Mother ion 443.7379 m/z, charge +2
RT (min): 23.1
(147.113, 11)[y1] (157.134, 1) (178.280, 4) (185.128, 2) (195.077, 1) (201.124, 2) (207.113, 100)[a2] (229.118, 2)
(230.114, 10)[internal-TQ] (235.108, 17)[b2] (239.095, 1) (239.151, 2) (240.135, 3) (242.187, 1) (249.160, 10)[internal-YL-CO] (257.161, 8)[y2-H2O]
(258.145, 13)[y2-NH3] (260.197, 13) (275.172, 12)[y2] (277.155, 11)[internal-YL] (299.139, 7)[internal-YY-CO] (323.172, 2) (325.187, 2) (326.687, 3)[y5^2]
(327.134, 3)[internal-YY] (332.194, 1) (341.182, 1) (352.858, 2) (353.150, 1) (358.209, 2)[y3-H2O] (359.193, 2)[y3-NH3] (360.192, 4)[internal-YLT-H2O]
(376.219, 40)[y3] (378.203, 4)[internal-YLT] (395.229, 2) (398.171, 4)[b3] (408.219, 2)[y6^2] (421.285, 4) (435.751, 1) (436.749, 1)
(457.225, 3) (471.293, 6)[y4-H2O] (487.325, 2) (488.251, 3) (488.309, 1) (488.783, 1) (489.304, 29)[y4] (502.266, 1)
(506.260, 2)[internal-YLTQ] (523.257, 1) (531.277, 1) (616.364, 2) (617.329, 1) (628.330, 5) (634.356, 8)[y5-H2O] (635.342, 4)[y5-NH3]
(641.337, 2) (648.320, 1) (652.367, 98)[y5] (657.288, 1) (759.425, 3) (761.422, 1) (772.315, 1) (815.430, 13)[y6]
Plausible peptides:
#1 AYYLTQK (firm, 99%)
Modifications: none | Molecular formula: C42H63N9O12 | Precursor mass error: +1.8 ppm | Explained intensity: 83% | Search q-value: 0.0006 | Neutral mass: 885.461 Da | Order not shown by the fragments: none

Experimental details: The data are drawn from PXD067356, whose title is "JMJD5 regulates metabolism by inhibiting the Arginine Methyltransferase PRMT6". Species listed for the study: Homo sapiens and Mus musculus. Sample conditions: genotype: JMJD5 wild type. Cleaved with trypsin. The fragmentation method was HCD, and the measurements were made on Orbitrap Fusion Lumos.